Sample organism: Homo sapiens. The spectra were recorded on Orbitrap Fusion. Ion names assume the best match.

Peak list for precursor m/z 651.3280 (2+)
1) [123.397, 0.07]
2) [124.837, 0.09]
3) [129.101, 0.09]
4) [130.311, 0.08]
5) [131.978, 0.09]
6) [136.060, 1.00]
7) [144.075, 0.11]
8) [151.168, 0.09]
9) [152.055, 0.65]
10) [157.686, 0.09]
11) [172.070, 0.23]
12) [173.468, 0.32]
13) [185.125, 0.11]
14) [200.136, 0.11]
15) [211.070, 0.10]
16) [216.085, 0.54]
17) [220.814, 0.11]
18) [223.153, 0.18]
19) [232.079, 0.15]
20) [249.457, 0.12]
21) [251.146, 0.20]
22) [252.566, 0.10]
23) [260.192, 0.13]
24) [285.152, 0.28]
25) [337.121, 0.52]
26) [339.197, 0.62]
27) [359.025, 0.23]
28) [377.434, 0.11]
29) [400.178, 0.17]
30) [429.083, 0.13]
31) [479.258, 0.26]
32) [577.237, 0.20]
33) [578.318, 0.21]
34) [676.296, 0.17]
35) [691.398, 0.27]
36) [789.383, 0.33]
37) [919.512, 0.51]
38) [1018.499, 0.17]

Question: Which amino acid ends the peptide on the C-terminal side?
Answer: R, arginine.

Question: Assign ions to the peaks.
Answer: 185.13 (y1 +R(+10)) | 339.20 (y3 +PG) | 577.24 (y5 +GT(ph)) | 676.30 (y6 +V) | 789.38 (y7 +L) | 172.07 (b2 +NG) | 285.15 (b3 +I) | 400.18 (b4 +D) | 479.26 (y5-H3PO4) | 578.32 (y6-H3PO4) | 691.40 (y7-H3PO4) | 919.51 (y9-H3PO4) | 144.08 (a2)

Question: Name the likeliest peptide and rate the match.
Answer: NGIDILVGT(ph)PGR(+10) (99%)

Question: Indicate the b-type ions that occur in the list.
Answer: b2, b3 and b4.

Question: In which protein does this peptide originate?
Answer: ATP-dependent RNA helicase DDX50 (DDX50, Q9BQ39), residues 258 to 269 (not unique: other genes encoding it, 1).

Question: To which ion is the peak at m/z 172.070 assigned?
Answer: The signal at m/z 172.070 corresponds to b2, namely the first 2 residues (NG), charge 1+.

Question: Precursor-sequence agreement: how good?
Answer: The deviation from the calculated m/z of 651.3281 is -0.1 ppm.